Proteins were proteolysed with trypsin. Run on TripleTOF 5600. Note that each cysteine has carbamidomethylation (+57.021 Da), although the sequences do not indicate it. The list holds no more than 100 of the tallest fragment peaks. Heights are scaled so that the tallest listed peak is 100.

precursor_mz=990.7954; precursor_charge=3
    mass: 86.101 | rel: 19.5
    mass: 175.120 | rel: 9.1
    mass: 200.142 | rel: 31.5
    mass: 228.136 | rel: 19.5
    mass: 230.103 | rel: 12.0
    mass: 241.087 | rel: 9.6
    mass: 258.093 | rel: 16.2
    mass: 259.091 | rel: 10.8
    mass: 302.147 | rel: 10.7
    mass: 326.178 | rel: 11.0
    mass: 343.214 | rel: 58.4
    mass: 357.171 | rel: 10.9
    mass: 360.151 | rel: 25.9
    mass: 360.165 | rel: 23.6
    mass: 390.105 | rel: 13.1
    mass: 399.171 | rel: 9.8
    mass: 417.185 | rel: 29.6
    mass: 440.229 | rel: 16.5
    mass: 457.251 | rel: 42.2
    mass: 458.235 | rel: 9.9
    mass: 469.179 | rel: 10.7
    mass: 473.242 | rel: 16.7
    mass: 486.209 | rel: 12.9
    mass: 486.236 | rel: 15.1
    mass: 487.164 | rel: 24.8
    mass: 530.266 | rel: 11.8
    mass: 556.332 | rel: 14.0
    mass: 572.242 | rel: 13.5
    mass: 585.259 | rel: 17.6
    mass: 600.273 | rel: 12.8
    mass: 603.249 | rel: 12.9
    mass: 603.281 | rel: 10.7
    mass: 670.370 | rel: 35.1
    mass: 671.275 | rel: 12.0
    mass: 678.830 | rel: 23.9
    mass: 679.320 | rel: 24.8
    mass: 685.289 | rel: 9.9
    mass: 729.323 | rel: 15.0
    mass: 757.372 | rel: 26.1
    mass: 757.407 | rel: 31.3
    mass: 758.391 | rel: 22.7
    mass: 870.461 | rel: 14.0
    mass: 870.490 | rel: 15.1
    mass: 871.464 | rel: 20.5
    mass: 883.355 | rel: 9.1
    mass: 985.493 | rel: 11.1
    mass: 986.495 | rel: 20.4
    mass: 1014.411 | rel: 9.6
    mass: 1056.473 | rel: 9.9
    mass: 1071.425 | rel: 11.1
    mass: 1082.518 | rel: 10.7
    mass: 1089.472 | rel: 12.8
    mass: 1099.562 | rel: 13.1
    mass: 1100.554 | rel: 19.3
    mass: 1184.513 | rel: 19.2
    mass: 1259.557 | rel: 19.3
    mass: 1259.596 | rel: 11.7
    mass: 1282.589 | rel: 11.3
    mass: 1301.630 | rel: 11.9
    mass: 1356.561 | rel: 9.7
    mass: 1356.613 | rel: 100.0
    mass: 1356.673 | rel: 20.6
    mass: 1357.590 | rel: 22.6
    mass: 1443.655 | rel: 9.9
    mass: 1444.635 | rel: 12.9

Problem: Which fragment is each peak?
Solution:
175.120,y_1 +R
343.214,y_3 +PA
457.251,y_4 +N
556.332,y_5 +V
670.370,y_6 +N
757.407,y_7 +S
870.490,y_8 +L
985.493,y_9 +D
1099.562,y_10 +N
1259.596,y_11 +C
1356.613,y_12 +P
678.830,y_12++
1443.655,y_13 +S
228.136,b_2 +NI
357.171,b_3 +E
729.323,b_6 +EWG
326.178,y_3-NH3
440.229,y_4-NH3
1082.518,y_10-NH3
1071.425,b_9-NH3
1184.513,b_10-NH3
1282.589,b_11-H2O
200.142,a_2
258.093,internal PC
473.242,internal PFDL
487.164,internal PCND

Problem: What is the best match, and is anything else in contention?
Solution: NIEEWGPFDLVIGGSPCNDLSNVNPAR
Probability correct: 99%
Could also be: nothing close

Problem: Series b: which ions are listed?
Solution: b2, b3 and b6.

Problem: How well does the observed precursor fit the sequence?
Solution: The theoretical value, m/z 990.8065, yields a relative error of -11.2 ppm.

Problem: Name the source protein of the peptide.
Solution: DNA (cytosine-5)-methyltransferase 3B (DNMT3B, Q9UBC3), residues 635 to 661.